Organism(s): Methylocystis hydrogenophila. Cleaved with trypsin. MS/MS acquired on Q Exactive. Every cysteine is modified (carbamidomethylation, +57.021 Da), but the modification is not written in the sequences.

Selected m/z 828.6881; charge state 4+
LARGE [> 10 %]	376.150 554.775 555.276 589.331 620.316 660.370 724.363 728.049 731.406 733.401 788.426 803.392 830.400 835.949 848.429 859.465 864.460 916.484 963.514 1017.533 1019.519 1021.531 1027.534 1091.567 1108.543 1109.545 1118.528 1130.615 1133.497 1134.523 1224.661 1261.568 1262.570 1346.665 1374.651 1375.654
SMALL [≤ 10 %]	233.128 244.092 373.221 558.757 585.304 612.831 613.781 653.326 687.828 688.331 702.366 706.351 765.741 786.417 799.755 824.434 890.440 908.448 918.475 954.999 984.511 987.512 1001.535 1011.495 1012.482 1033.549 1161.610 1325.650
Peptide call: SPVGGPSAAPSLPERPAVGPTQQLTGAGAATELAR (prob. 99%)
PTMs: none; Molecular formula: C142H235N43O48; Matched intensity: 37%; Source protein: DUF459 domain-containing protein (F7D13_15585, A0ABX6EKN7); Protein positions: 352-386; Residues whose order the peaks leave open: S1-A8, P10-S11, P13-R15, P16-A17, P20-T21, T31-R35
Matched peaks: y10 916.484; y11 1017.533; y8 788.426; b18 2+ 835.949; y6 660.370; b9 724.363; b19 2+ 864.460; b22 2+ 1027.534; b23 2+ 1091.567; b12 1021.531; y9 859.465; y12 1130.615; y5 589.331; y7 731.406; b21 2+ 963.514; b11-H2O 890.440; b11 908.448; b17 2+ 786.417; b8 653.326; precursor-NH3 4+ 824.434; b9-H2O 706.351; b15 2+ 702.366